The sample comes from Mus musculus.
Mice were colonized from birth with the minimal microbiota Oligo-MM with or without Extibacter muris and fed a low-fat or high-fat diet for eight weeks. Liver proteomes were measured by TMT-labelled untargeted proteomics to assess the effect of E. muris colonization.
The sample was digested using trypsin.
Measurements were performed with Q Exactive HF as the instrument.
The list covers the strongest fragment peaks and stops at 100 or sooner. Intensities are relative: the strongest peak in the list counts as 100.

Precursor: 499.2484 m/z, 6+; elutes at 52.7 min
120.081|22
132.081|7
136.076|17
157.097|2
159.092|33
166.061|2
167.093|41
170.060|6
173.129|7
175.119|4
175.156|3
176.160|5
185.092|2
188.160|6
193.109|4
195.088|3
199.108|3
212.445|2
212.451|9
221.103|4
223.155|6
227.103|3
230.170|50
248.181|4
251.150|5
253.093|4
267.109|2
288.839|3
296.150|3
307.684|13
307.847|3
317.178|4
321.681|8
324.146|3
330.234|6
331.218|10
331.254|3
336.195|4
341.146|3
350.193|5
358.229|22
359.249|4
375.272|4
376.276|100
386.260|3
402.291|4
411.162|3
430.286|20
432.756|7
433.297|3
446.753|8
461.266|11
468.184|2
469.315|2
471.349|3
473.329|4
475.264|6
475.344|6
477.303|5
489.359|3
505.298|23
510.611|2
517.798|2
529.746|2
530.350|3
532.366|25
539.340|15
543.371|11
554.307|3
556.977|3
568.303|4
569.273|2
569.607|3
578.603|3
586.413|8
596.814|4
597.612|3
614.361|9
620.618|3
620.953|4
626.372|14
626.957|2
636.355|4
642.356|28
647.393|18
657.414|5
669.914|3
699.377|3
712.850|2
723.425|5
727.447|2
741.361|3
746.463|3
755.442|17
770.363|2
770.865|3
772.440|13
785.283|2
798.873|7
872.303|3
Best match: [TMT6plex]-QFHLH[Carbamidomethyl]WGSSDDHGSEHTVDGVK[TMT6plex]
Confidence: fair, 75%
Runners-up: [TMT6plex]-QFHLHWGSSDDH[Carbamidomethyl]GSEHTVDGVK[TMT6plex] - speculative, 5%; [TMT6plex]-QFHLHWGSSDDHGSEH[Carbamidomethyl]TVDGVK[TMT6plex] - speculative, 5%
The site of the modification is ambiguous.
From protein: Carbonic anhydrase 3 (Ca3, P16015)
Observed mass: 2989.447 Da
What each peak is for the leading candidate: y1 at 376.276, y2 at 475.344, y3 at 532.366, y4 at 647.393, y5 at 746.463, b1 at 358.229, b2 at 505.298, b3 at 642.356, b3(2+) at 321.681, b4 at 755.442, b5(2+) at 475.264, b5(3+) at 317.178, b6(2+) at 568.303, b7(2+) at 596.814, b10(2+) at 741.361, b11(2+) at 798.873, b12(3+) at 578.603, b13(3+) at 597.612, y1-NH3 at 359.249, a1 at 330.234, a2 at 477.303, a3 at 614.361, a4 at 727.447, int. GV at 157.097, int. HG-CO at 167.093, int. HG at 195.088, int. HL-CO at 223.155, int. HL at 251.150, int. DH at 253.093, int. EH at 267.109, int. HGSE at 411.162, Imm-F at 120.081, Imm-W at 159.092, tag ion at 230.170